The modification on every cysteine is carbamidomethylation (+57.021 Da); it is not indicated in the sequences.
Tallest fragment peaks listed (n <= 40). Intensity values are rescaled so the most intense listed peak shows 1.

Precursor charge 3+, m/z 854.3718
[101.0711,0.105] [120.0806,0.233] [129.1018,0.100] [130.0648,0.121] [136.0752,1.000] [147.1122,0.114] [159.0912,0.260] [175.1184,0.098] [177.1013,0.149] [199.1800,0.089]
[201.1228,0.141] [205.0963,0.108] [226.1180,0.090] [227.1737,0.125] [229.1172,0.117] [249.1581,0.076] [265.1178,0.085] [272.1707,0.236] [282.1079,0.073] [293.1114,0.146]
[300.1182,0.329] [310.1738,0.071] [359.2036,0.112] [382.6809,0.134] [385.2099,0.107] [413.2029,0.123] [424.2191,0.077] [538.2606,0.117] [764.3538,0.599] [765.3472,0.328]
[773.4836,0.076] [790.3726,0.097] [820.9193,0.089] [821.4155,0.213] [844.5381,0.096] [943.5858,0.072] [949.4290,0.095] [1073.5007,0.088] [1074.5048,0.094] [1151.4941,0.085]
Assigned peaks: 101.0711 (imm(Q)), 120.0806 (imm(F)), 129.1018 (y1-H2O), 136.0752 (imm(Y)), 147.1122 (y1), 159.0912 (imm(W)), 177.1013 (a2), 201.1228 (int IS), 205.0963 (b2), 226.1180 (int QP), 229.1172 (int DI), 282.1079 (int PSD-H2O), 300.1182 (int PSD), 310.1738 (y2), 382.6809 (y6^2), 413.2029 (int PSDI), 424.2191 (y3), 538.2606 (y4), 764.3538 (y6), 949.4290 (y8), 1151.4941 (y10)
Shortlist:
  GFYPSDISVEWESN(+0.98)GQPENNYK (good, 85%)
Theoretical neutral mass: 2560.1030 Da
Mass error: -3.7 ppm
Share of listed intensity explained: 64%
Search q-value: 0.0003
Protein: Immunoglobulin heavy constant gamma 2 (IGHG2, P01859)
Residues: 250-271
Protein's organism: Homo sapiens
Neutral mass: 2560.094 Da
Stretches of unproven order: G1-F2, Y3-E12, S13-N14, G15-Q16, P17-E18

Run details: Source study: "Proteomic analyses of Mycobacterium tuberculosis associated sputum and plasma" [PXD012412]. Species listed for the study: Mycobacterium tuberculosis and Homo sapiens. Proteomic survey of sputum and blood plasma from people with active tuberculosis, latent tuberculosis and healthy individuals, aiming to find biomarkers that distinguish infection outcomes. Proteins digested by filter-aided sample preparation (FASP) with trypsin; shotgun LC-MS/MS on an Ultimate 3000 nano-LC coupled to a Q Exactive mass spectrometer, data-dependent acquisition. Sample details: extract: FASP tryptic digest. The protease used was trypsin. Spectra were acquired by HCD fragmentation; the instrument was Q Exactive.